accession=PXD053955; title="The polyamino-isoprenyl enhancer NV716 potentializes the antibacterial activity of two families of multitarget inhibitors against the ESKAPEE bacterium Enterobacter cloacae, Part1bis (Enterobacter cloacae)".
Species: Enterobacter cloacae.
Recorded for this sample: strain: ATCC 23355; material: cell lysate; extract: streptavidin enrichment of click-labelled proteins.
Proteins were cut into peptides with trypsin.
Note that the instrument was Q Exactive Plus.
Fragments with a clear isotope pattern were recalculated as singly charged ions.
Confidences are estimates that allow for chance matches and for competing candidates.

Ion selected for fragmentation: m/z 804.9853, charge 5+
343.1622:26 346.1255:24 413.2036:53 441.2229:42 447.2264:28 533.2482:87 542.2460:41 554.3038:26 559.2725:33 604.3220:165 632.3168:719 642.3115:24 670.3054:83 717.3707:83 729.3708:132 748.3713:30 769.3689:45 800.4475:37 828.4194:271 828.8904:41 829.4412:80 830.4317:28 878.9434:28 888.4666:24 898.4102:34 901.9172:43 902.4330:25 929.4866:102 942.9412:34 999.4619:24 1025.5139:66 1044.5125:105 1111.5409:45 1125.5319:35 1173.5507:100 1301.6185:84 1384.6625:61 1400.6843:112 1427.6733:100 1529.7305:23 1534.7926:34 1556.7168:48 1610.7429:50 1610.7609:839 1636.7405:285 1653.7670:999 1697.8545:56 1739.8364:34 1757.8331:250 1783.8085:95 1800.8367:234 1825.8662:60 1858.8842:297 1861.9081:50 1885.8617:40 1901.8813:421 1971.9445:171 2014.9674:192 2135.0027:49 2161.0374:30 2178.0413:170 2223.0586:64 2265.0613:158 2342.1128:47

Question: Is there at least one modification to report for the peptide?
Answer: Yes, carbamylation on K28.

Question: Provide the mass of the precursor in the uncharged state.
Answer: From (m/z − 1.00728) × 5 we get 4019.890 Da.

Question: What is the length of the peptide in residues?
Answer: The peptide has 33 residues.

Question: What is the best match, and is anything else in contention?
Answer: DRFNVPVTDEQVENLSYITFPEGSEEHK(carb)YLHER - 90%

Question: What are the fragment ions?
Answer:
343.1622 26 int. VEN
346.1255 24 int. TDE
413.2036 53 int. PVTD
441.2229 42 y3
447.2264 28 none
533.2482 87 b4
542.2460 41 int. PVTDE
554.3038 26 y4
559.2725 33 none
604.3220 165 a5
632.3168 719 b5
642.3115 24 y9++
670.3054 83 int. PVTDEQ
717.3707 83 y5
729.3708 132 b6
748.3713 30 none
769.3689 45 none
800.4475 37 none
828.4194 271 none
828.8904 41 none
829.4412 80 none
830.4317 28 none
878.9434 28 none
888.4666 24 y6
898.4102 34 none
901.9172 43 none
902.4330 25 none
929.4866 102 b8
942.9412 34 none
999.4619 24 none
1025.5139 66 none
1044.5125 105 b9
1111.5409 45 none
1125.5319 35 none
1173.5507 100 b10
1301.6185 84 b11
1384.6625 61 none
1400.6843 112 b12
1427.6733 100 y11
1529.7305 23 b13
1534.7926 34 none
1556.7168 48 y12
1610.7429 50 none
1610.7609 839 none
1636.7405 285 y13-NH3
1653.7670 999 y13
1697.8545 56 none
1739.8364 34 b15-NH3
1757.8331 250 none
1783.8085 95 y14-NH3
1800.8367 234 y14
1825.8662 60 b16-H2O
1858.8842 297 none
1861.9081 50 none
1885.8617 40 none
1901.8813 421 y15
1971.9445 171 none
2014.9674 192 y16
2135.0027 49 none
2161.0374 30 none
2178.0413 170 y17
2223.0586 64 none
2265.0613 158 y18
2342.1128 47 none

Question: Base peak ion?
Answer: Peak m/z 1653.7670 -> y13: the last 13 residues (PEGSEEHKYLHER), charge 1+.

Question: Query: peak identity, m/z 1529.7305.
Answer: What appears at m/z 1529.7305 is b13, namely the first 13 residues (DRFNVPVTDEQVE), charge 1+.

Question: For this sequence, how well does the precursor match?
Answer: The m/z calculates to 804.9858, so the error is -0.6 ppm.